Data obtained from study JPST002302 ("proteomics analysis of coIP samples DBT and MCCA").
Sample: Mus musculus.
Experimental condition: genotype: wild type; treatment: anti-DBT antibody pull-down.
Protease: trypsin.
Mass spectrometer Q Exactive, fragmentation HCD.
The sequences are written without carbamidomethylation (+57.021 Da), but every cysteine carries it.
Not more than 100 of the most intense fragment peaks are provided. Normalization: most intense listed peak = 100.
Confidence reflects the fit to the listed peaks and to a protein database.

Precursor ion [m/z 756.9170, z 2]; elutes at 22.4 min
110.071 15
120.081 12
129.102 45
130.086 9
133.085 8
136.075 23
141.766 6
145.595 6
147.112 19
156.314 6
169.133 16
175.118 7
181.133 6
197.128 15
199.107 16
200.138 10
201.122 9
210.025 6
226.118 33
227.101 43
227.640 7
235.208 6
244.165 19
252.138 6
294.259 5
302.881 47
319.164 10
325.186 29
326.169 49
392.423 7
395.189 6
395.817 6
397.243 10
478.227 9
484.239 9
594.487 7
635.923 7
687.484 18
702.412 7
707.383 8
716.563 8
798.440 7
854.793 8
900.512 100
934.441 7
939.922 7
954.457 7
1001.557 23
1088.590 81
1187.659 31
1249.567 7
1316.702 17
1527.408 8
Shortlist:
  VPQ[Deamidated]VSTPTLVEVSR | confident
Molecular formula: C66H113N17O23
Monoisotopic mass: 1511.8195 Da
Mass error: -0.1 ppm
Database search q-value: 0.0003
Order taken from the database: P7-T8, L9-S13
Marked peaks: 169.133: a2; 175.118: y1; 197.128: b2; 326.169: b3; 702.412: y6; 707.383: y13++; 900.512: y8; 1001.557: y9; 1088.590: y10; 1187.659: y11; 1316.702: y12